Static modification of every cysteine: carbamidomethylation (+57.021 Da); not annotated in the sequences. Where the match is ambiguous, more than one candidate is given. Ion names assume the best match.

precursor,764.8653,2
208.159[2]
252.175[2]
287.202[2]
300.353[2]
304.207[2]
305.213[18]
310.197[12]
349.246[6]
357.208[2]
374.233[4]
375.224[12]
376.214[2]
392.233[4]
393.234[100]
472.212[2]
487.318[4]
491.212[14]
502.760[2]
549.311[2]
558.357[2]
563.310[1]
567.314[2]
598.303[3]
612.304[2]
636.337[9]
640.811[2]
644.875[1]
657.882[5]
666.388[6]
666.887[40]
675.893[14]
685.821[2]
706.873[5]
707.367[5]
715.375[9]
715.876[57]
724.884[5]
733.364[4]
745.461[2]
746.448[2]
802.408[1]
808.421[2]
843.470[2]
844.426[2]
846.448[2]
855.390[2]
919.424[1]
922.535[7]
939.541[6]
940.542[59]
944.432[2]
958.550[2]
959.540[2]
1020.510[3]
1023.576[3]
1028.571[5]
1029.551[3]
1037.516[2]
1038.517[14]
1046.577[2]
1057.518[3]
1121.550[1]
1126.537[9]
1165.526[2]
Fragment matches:
ion	m/z
y2	208.159
y3	305.213
y4	472.212
y10	1038.517
b2	310.197
b3	491.212
b8	944.432
b9	1057.518
y3-H2O	287.202
y4-H3PO4	374.233
y5-H3PO4	487.318
y6-H3PO4	558.357
y10-H3PO4	940.542
y10-H2O	1020.510
y11-H3PO4	1121.550
b3-H3PO4	393.234
b7-H2O	855.390
b9-H3PO4	959.540
b10-H3PO4	1126.537
b11-H3PO4 2+	612.304
b12-H3PO4 2+	640.811
precursor-H3PO4 2+	715.876
int. PPSTAL	567.314
Proposed sequence: R(+6.02)FT(+79.97)PPSTALS(+79.97)PGK(+4.03) - 99%
PTMs: a heavy SILAC label on R1, phosphorylation on T3, phosphorylation on S10 and a SILAC label on K13
Elemental formula: C55[13C]6H97[2H]4N17O24P2
Theoretical neutral mass: 1527.7133 Da
Mass error: +1.8 ppm
Bond coverage: 6 of 12
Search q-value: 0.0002
From protein: Runt-related transcription factor 1 (RUNX1, Q01196)
Taxon: Homo sapiens
Measured neutral mass: 1527.716 Da
Residues whose order the peaks leave open: R1-F2, P4-A8, G12-K13

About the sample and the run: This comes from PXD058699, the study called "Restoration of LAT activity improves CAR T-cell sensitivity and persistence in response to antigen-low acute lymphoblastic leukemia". Species sampled: Homo sapiens. Sample conditions: strain: Jurkat (CD22BBz CAR clone) co-incubated with NALM6; material: cells; time: 15 min co-incubation; extract: phosphopeptides (TiO2 and Fe-NTA enrichment); fraction: high pH fraction 6. Proteins were cut into peptides with trypsin. Measured on Q Exactive HF-X (HCD).